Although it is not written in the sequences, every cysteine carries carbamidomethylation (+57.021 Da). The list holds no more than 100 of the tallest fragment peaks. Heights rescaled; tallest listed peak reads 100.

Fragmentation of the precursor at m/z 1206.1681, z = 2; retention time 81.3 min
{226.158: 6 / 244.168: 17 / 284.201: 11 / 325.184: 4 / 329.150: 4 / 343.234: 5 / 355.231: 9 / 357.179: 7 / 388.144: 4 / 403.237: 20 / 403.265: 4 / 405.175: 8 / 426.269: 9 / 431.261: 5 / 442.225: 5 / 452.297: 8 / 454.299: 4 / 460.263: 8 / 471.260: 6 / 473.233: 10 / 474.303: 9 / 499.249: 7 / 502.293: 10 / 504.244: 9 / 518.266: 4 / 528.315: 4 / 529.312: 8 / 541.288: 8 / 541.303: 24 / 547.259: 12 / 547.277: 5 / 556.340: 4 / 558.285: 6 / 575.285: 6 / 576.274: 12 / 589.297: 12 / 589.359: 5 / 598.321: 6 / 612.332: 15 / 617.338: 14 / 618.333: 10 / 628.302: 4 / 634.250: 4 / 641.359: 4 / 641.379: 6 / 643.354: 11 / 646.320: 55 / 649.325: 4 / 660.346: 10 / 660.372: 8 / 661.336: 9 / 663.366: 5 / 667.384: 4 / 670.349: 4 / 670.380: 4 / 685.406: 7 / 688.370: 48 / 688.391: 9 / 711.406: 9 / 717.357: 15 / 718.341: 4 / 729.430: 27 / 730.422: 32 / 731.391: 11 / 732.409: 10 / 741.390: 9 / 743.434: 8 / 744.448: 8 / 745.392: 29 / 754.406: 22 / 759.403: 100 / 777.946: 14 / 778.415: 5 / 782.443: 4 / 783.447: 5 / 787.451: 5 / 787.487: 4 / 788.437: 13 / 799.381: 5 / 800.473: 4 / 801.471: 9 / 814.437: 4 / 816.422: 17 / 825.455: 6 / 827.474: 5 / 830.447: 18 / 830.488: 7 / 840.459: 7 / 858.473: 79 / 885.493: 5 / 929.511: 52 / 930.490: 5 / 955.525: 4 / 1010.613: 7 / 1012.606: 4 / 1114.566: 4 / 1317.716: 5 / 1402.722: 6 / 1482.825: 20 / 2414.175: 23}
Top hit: IVAFADAAVAPIDFPIAPAFAVPK
Estimated confidence: almost certain, 99%
Could also be: none found
Chemical formula: C118H179N25O29
Calculated monoisotopic mass: 2410.3301 Da
Precursor mass error: -3.5 ppm
Matched intensity: 38%
Bonds covered: 13 of 23
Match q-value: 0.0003
Assigned peaks: y2 = 244.168 | b3 = 284.201 | y3 = 343.234 | internal DAAV = 357.179 | internal AFAD = 405.175 | b4 = 431.261 | b5 = 502.293 | b6 = 617.338 | a7 = 660.372 | b7-H2O = 670.349 | b7 = 688.370 | y7 = 729.430 | b8-H2O = 741.390 | b8 = 759.403 | y8-NH3 = 783.447 | y8 = 800.473 | b9-H2O = 840.459 | b9 = 858.473 | b10 = 929.511 | y19++ = 955.525 | y10 = 1010.613 | y14 = 1482.825

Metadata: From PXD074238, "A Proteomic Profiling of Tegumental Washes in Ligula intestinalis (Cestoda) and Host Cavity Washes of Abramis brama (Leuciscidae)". The study characterises the host–parasite interface between Ligula intestinalis plerocercoids and their fish host, the common bream. Proteomes of tegumental washes from the parasite surface and of body cavity washes from infected and uninfected bream were compared, with each sample run in duplicate. Sample details: extract: PBS wash with protease inhibitors. Digestion was done with trypsin. Recorded on timsTOF Pro.